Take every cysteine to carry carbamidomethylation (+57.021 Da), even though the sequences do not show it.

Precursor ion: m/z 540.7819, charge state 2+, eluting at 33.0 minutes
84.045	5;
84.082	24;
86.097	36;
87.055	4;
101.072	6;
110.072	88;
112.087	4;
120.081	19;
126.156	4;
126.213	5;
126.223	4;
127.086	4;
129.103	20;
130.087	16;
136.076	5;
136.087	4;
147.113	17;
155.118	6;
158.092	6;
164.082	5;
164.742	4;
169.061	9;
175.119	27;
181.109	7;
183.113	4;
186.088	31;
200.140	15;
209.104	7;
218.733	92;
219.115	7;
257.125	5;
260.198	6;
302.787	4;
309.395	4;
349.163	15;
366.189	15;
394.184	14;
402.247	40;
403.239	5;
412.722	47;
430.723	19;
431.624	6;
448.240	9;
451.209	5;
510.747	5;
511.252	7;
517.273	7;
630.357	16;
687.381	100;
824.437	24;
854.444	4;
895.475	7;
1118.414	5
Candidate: ANAHGIDLNR
Certainty: very high
Other contenders: none
Elemental formula: C44H73N17O15; Precursor mass error: +1.9 ppm; Matched intensity: 60%; Precursor neutral mass: 1079.549 Da; Order not shown by the fragments: A1-N2, L8-N9
Matched peaks:
m/z 86.097: imm L/I
m/z 87.055: imm N
m/z 110.072: imm H
m/z 112.087: imm R-17
m/z 158.092: a2
m/z 169.061: b2-17
m/z 175.119: y1
m/z 181.109: internal AH-28
m/z 186.088: b2
m/z 209.104: internal AH
m/z 257.125: b3
m/z 366.189: a4
m/z 394.184: b4
m/z 402.247: y3
m/z 412.722: y7(2+)
m/z 448.240: y8(2+)
m/z 451.209: b5
m/z 517.273: y4
m/z 630.357: y5
m/z 687.381: y6
m/z 824.437: y7
m/z 895.475: y8

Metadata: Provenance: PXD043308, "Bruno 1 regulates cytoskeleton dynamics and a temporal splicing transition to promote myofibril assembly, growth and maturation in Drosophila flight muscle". Taxon: Drosophila melanogaster. Sample conditions: material: flight muscle. Proteolytic enzyme: trypsin. Recorded with HCD fragmentation (instrument: Q Exactive HF).